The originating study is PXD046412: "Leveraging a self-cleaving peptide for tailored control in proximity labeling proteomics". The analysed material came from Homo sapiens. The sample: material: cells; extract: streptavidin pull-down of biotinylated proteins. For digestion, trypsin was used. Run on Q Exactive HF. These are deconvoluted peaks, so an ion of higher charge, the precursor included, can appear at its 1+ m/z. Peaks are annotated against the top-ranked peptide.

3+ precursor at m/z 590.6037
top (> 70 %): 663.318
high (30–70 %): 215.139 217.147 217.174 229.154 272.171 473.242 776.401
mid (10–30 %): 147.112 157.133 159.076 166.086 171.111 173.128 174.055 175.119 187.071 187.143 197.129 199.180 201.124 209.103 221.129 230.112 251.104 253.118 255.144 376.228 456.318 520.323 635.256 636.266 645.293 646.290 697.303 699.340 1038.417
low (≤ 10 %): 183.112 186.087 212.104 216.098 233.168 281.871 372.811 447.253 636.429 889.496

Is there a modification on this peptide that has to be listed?
Yes, namely oxidation to kynurenine on W11.

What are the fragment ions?
y5 at 663.318; y2 at 272.171; y4 at 473.242; y6 at 776.401; a2 at 159.076; y1 at 175.119; b2 at 187.071; y2-NH3 at 255.144; y5-NH3 at 646.290; y7 at 889.496

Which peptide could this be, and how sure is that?
GEEDTFSDLIW(+3.99)SNPR
How sure: 0.90
Not ruled out: none close

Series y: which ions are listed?
y1, y2, y4, y5, y6 and y7.

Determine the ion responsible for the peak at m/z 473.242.
mz=473.242; ion=y4; description=the last 4 residues (SNPR), charge 1+